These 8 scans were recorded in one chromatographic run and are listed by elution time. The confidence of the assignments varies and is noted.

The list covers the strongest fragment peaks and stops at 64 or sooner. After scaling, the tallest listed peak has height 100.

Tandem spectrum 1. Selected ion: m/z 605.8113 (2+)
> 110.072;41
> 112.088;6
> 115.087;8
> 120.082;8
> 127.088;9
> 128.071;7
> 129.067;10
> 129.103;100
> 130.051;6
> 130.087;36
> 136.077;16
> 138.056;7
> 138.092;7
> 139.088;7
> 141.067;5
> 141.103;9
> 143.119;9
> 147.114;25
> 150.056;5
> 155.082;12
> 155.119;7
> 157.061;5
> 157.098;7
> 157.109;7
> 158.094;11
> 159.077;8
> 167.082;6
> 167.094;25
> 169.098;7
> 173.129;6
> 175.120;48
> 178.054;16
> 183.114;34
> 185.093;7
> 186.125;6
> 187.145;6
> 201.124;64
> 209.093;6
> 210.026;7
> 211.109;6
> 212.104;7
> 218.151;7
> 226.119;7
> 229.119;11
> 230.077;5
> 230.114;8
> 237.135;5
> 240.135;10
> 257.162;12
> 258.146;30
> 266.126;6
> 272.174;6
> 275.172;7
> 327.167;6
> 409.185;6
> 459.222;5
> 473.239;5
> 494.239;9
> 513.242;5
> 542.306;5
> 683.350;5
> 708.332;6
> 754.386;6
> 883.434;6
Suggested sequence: EVVEAHVD[+57.0215]QK
Est. probability: 40%
Runners-up: EVVEAH[+57.0215]VDQK (30%)
Observed mass: 1209.608 Da
Explained peaks (best match):
mz,ion
147.114,y1
275.172,y2
683.350,y5
754.386,y6
883.434,y7
229.119,b2
129.103,y1-H2O
130.087,y1-NH3
257.162,y2-H2O
258.146,y2-NH3
211.109,b2-H2O
201.124,a2
409.185,HVD[+57.0215] internal
110.072,imm(H)

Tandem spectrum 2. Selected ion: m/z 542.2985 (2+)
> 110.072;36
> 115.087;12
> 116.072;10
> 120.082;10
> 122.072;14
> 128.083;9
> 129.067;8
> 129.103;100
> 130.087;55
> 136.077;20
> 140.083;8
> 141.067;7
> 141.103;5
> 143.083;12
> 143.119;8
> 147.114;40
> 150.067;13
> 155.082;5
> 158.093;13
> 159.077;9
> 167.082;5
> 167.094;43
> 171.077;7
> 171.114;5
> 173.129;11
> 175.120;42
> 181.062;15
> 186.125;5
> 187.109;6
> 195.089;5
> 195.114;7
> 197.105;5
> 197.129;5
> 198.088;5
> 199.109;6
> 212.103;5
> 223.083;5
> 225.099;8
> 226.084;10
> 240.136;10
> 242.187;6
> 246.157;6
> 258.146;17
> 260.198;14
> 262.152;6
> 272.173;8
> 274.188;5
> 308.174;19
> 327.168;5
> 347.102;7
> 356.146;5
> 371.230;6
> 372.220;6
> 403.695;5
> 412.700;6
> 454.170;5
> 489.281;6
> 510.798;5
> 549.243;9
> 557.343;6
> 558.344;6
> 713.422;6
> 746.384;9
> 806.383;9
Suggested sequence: HGD[+57.0215]SLKEIK
Est. probability: 30%
Runners-up: [+57.0215]-HGDSLKEIK (30%); H[+57.0215]GDSLKEIK (10%)
Observed mass: 1082.582 Da
Explained peaks (best match):
mz,ion
147.114,y1
260.198,y2
195.089,b2
454.170,b4
412.700,b7^2
129.103,y1-H2O
130.087,y1-NH3
242.187,y2-H2O
371.230,y3-H2O
549.243,b5-H2O
806.383,b7-H2O
403.695,b7-H2O^2
167.094,a2
110.072,imm(H)

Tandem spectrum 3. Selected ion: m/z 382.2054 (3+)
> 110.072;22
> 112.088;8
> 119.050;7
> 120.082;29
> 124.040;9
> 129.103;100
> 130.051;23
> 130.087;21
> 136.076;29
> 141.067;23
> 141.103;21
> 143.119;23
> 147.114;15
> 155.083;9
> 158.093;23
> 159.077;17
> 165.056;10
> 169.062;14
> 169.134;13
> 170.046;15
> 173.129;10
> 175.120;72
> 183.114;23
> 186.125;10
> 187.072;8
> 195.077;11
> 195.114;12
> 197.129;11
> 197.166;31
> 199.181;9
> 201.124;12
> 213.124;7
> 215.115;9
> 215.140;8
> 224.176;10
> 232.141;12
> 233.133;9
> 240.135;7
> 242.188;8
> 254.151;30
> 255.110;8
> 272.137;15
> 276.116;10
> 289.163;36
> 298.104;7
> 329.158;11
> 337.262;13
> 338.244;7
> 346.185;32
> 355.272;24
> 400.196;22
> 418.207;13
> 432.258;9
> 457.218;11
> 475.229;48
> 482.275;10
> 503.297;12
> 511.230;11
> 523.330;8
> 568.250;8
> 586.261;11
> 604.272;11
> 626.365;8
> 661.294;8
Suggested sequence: KLLEGEE[+57.0215]NR
Est. probability: 50%
Runners-up: KLLEGE[+57.0215]ENR (25%)
Observed mass: 1143.594 Da
Explained peaks (best match):
mz,ion
175.120,y1
289.163,y2
475.229,y3
604.272,y4
661.294,y5
242.188,b2
355.272,b3
158.093,y1-NH3
272.137,y2-NH3
457.218,y3-H2O
586.261,y4-H2O
224.176,b2-H2O
337.262,b3-H2O
338.244,b3-NH3
169.134,b3-H2O^2
523.330,b5-H2O
112.088,imm(R-NH3)

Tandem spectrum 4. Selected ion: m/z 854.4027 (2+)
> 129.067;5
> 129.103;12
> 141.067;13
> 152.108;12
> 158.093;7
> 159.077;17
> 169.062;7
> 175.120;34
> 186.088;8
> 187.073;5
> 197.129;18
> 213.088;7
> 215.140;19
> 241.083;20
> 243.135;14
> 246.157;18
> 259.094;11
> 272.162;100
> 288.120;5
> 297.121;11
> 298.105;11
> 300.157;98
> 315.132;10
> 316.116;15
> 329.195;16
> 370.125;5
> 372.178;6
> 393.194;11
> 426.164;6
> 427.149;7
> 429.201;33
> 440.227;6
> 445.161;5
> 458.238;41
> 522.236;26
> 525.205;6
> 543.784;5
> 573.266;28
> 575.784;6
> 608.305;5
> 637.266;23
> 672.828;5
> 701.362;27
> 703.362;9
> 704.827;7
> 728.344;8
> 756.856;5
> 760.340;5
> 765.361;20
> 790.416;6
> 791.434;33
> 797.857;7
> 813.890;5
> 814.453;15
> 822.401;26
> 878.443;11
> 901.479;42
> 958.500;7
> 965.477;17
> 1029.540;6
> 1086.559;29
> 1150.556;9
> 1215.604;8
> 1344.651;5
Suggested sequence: LE[+57.0215]EEGQSLKDEM[+15.9949]AR
Est. probability: 65%
Runners-up: [+57.0215]-LEEEGQSLKDEM[+15.9949]AR (5%)
Observed mass: 1706.791 Da
Explained peaks (best match):
mz,ion
175.120,y1
246.157,y2
393.194,y3
522.236,y4
637.266,y5
765.361,y6
878.443,y7
965.477,y8
1150.556,y10
575.784,y10^2
704.827,y12^2
797.857,y13^2
300.157,b2
429.201,b3
158.093,y1-NH3
329.195,y3-CH4SO
458.238,y4-CH4SO
573.266,y5-CH4SO
701.362,y6-CH4SO
901.479,y8-CH4SO
1029.540,y9-CH4SO
1086.559,y10-CH4SO
543.784,y10-CH4SO^2
1215.604,y11-CH4SO
1344.651,y12-CH4SO
672.828,y12-CH4SO^2
272.162,a2
822.401,p-CH4SO^2
159.077,EG-CO internal
169.062,EG-H2O internal
186.088,GQ internal
187.073,EG internal
241.083,EE-H2O internal
259.094,EE internal
288.120,E[+57.0215]E-CO internal
297.121,EGQ-H2O internal
298.105,E[+57.0215]E-H2O internal
315.132,EGQ internal
316.116,E[+57.0215]E internal
427.149,E[+57.0215]EE-H2O internal
445.161,E[+57.0215]EE internal

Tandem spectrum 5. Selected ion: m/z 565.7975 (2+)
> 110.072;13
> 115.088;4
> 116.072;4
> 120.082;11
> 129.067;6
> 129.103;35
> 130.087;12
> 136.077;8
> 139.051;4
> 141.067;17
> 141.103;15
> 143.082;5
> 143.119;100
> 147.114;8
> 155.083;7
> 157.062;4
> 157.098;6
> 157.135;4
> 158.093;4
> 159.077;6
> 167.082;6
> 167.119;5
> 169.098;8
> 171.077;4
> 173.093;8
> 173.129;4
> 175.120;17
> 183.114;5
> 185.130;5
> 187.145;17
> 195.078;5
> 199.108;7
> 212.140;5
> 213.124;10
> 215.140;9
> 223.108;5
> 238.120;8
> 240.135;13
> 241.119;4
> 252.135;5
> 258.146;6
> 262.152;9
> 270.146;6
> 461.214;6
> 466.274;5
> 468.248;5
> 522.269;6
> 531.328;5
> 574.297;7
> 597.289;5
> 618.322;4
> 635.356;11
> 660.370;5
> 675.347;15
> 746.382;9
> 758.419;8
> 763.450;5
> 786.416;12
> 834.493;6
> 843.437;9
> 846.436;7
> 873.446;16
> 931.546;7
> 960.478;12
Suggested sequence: [+57.0215]-ISAVESQPSR
Est. probability: 85%
Observed mass: 1129.580 Da
Explained peaks:
mz,ion
175.120,y1
262.152,y2
574.297,y5
873.446,y8
960.478,y9
258.146,b2
158.093,y1-NH3
240.135,b2-H2O
143.119,a1

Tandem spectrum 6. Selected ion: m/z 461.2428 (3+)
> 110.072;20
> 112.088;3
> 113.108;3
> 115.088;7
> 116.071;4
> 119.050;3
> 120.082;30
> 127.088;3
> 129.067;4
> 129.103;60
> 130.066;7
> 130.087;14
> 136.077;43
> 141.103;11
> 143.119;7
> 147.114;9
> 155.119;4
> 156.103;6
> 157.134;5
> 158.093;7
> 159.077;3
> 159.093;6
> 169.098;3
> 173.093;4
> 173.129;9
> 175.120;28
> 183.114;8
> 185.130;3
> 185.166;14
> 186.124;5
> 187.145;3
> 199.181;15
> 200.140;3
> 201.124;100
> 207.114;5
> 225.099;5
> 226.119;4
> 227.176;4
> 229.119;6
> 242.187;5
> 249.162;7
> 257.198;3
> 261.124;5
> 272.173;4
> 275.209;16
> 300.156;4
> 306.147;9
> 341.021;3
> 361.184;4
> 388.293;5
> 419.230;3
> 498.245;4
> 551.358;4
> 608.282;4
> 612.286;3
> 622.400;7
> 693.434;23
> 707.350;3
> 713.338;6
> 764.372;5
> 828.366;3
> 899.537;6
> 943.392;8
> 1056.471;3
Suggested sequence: ILVLDDTNHE[+57.0215]R
Est. probability: 70%
Runners-up: ILVLDDTNH[+57.0215]ER (5%)
Observed mass: 1380.707 Da
Explained peaks (best match):
mz,ion
175.120,y1
361.184,y2
498.245,y3
612.286,y4
713.338,y5
828.366,y6
943.392,y7
1056.471,y8
227.176,b2
158.093,y1-NH3
199.181,a2
110.072,imm(H)
112.088,imm(R-NH3)

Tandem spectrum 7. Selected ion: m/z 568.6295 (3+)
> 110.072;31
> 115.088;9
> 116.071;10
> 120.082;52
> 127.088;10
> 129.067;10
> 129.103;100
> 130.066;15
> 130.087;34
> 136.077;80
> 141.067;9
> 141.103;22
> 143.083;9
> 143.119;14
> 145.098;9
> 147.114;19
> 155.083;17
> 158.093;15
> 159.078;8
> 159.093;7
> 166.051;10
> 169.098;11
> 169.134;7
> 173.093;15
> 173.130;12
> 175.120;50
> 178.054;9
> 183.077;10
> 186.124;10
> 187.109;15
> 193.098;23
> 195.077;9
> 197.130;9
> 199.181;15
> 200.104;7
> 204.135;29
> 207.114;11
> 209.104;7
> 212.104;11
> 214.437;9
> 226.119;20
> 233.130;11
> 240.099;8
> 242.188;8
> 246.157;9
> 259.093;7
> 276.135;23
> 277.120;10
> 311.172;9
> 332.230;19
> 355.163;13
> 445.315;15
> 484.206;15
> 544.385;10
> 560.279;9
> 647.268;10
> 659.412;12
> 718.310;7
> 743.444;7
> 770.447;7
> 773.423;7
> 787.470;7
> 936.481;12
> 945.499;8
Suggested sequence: APGAEEYAQQDVLK[+57.0215]K
Est. probability: 70%
Observed mass: 1702.867 Da
Explained peaks:
mz,ion
147.114,y1
332.230,y2
445.315,y3
544.385,y4
659.412,y5
787.470,y6
169.098,b2
226.119,b3
718.310,b7
129.103,y1-H2O
130.087,y1-NH3
770.447,y6-NH3
141.103,a2
355.163,PGAE internal
484.206,PGAEE internal
647.268,PGAEEY internal
136.077,imm(Y)

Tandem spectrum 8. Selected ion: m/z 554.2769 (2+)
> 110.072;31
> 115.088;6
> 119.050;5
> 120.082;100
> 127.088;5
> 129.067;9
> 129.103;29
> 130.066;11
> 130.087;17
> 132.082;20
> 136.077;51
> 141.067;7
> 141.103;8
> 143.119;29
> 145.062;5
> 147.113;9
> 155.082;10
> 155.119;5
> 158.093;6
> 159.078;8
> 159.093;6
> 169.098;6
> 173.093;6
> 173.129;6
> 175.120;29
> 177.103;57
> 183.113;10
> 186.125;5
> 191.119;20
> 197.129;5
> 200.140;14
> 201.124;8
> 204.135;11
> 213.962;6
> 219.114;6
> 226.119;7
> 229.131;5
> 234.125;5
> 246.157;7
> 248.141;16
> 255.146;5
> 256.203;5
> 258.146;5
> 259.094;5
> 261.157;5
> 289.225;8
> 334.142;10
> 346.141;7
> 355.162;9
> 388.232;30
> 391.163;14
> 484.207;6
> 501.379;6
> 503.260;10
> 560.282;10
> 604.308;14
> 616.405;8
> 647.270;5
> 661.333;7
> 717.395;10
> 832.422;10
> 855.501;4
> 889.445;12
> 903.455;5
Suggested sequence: [+57.0215]-FADLTDAAAR
Est. probability: 40%
Runners-up: FAD[+57.0215]LTDAAAR (35%)
Observed mass: 1106.539 Da
Explained peaks (best match):
mz,ion
175.120,y1
246.157,y2
388.232,y4
503.260,y5
604.308,y6
717.395,y7
832.422,y8
903.455,y9
391.163,b3
158.093,y1-NH3
229.131,y2-NH3
177.103,a1
248.141,a2
120.082,imm(F)

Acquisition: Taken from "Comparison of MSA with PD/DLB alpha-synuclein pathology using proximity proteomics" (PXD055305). The sample was prepared from Homo sapiens. Sample details: material: post-mortem brain sections (striatum and midbrain, pooled); extract: streptavidin bead capture of BAR-biotinylated proteins. The peptides result from digestion with trypsin. Mass spectrometer: Orbitrap Fusion. Fragmentation method: HCD.